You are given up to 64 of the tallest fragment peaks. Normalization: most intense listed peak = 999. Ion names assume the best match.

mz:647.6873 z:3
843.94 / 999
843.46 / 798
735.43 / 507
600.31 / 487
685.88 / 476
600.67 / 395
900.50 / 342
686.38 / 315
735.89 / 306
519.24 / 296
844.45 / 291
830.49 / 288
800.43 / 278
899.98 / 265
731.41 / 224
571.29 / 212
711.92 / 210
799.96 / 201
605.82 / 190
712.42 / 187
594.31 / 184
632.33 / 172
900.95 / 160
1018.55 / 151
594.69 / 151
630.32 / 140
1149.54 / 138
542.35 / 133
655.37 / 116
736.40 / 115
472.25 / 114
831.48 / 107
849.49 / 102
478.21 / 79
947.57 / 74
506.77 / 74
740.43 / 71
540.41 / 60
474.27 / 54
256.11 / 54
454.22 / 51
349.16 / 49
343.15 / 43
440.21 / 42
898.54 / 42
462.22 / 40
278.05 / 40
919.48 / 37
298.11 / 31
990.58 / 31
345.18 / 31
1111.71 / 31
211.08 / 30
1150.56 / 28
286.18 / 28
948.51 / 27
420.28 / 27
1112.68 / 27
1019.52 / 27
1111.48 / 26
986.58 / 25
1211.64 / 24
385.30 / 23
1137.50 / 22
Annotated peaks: y4 (462.22); y5 +G (519.24); y6 +I (632.33); y7 +V (731.41); y8 +V (830.49); y10 +GV (986.58); y13^2 +PMR (685.88); y14^2 +V (735.43); y15^2 +E (800.43); y16^2 +S (843.94); y17^2 +L (899.98); y17^3 (600.31); b3 +AAL (256.11); b4 +S (343.15); b5 +E (472.25); b6 +V (571.29); b9^2 +PMR (478.21); b10^2 +G (506.77); b11 +V (1111.71); b12^2 +V (605.82); b13^2 +V (655.37); b14^2 +I (711.92); b15^2 +G (740.43); b5-H2O (454.22); y8 M+1 (831.48); b11 M+1 (1112.68)
Sequences that fit:
- AALSEVPMRGVVVIGEGEK | 99%
Modifications: none
Elemental formula: C84H145N23O27S
Error: -0.0 ppm
Intensity explained: 53%
Cleavages seen: 12 of 18
Organism: Acidithiobacillus caldus
Observed mass: 1940.040 Da

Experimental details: The sample was sourced from Acidithiobacillus caldus. Part of a biomining project studying planktonic and mineral-attached (biofilm) cells of acidophilic bacteria during chalcopyrite bioleaching, alone or in combinations and inoculation orders. This dataset holds proteomes of planktonic Acidithiobacillus caldus cells. Experimental condition: material: planktonic cells. Cleaved with trypsin. MS/MS acquired on LTQ Orbitrap Elite. The fragment scans are low resolution (about ±0.5 m/z).